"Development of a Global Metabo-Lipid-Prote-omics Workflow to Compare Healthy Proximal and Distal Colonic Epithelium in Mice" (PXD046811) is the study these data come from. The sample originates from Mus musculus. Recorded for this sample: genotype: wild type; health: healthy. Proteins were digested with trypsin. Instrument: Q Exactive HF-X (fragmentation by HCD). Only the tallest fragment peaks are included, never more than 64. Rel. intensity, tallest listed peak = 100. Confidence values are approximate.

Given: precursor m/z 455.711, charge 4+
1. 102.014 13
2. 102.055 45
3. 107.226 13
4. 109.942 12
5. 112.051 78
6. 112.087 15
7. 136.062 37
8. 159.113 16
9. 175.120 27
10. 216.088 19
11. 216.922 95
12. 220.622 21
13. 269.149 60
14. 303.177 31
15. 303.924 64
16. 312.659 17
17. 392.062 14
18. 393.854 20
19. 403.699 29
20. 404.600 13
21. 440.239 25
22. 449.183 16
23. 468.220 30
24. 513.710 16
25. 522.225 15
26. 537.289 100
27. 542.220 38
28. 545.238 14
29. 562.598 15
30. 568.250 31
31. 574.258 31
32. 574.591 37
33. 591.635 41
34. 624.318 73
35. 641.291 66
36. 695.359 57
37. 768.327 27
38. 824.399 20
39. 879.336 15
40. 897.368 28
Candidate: VSE(+14.02)HSSPEEEASPHQR
How sure: weak
Competing matches: VSEHSSPE(+14.02)EEASPHQR, very weak; VSEHSSPEE(+14.02)EASPHQR, very weak
Positional isomers that this scan does not fully resolve.
Observed mass: 1818.815 Da
Assigned peaks under the best match:
102.055 imm(E)
112.087 imm(R-NH3)
159.113 a2
175.120 y1
220.622 y3++
269.149 y4++
303.177 y2
312.659 y5++
393.854 y10+++
403.699 y7-H2O++
440.239 y3
468.220 y8-H2O++
537.289 y4
545.238 y14+++
574.258 y15+++
574.591 y15+++ iso1
624.318 y5
641.291 b6
695.359 y6
824.399 y7